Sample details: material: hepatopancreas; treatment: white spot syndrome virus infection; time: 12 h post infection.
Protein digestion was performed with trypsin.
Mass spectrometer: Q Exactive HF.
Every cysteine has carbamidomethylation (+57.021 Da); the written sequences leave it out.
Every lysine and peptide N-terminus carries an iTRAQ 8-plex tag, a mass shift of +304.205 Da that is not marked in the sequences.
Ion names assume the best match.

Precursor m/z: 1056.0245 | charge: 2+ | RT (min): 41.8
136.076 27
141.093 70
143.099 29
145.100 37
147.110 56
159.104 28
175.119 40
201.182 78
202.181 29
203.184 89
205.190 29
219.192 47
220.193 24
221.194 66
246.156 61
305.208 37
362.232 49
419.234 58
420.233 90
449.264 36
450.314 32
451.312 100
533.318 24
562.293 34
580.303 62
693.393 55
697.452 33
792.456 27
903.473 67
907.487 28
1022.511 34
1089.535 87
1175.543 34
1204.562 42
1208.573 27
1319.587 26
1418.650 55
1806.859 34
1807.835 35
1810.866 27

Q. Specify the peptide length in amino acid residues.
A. 18 residues in total.

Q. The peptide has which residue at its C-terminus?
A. It is arginine (R).

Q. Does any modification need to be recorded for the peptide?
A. No, none to report.

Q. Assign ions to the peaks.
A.
ion	m/z
y1	175.119
b1	362.232
b2	449.264
y6	562.293
b3	580.303
b4	693.393
b5	792.456
y9	903.473
b6	907.487
b7	1022.511
y11	1089.535
y12	1204.562
b9	1208.573
y13	1319.587
y14	1418.650

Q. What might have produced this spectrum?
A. GSMIVDDGEPIMGSSVGR
Reliability: confident, 99%

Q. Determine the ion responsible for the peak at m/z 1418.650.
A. The peak at m/z 1418.650 belongs to y14, i.e. the last 14 residues (VDDGEPIMGSSVGR), charge 1+.

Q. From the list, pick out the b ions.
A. b1, b2, b3, b4, b5, b6, b7 and b9.